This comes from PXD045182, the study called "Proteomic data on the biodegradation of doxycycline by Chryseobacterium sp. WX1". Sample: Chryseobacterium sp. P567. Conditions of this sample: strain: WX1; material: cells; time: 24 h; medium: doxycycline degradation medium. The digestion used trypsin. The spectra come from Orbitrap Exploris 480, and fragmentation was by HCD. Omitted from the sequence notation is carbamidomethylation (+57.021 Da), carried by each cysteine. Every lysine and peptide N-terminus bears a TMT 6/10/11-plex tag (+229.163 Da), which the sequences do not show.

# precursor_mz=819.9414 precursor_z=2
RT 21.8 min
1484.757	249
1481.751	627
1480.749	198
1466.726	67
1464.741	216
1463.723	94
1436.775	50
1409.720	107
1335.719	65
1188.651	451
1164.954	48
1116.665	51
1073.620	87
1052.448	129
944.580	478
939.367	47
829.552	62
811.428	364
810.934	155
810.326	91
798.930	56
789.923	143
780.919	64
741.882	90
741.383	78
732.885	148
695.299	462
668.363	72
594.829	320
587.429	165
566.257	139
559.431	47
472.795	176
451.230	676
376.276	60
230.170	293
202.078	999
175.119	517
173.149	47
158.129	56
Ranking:
#1 KLEDEDFER - 99%
Formula: C66[13C]8H117N15[15N]2O24
Calculated mass: 1637.8666 Da
Precursor mass error: +1.0 ppm
Explained intensity: 60%
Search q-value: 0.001
Observed mass: 1637.868 Da
Residues the ladder does not order: none
What each peak is: 175.119 = y1 | 451.230 = y3 | 566.257 = y4 | 695.299 = y5 | 810.326 = y6 | 939.367 = y7 | 1052.448 = y8 | 587.429 = b1 | 829.552 = b3 | 944.580 = b4 | 472.795 = b4^2+ | 1073.620 = b5 | 1188.651 = b6 | 594.829 = b6^2+ | 1335.719 = b7 | 668.363 = b7^2+ | 732.885 = b8^2+ | 559.431 = a1 | 810.934 = p-18^2+ | 811.428 = p-17^2+ | 230.170 = intact tag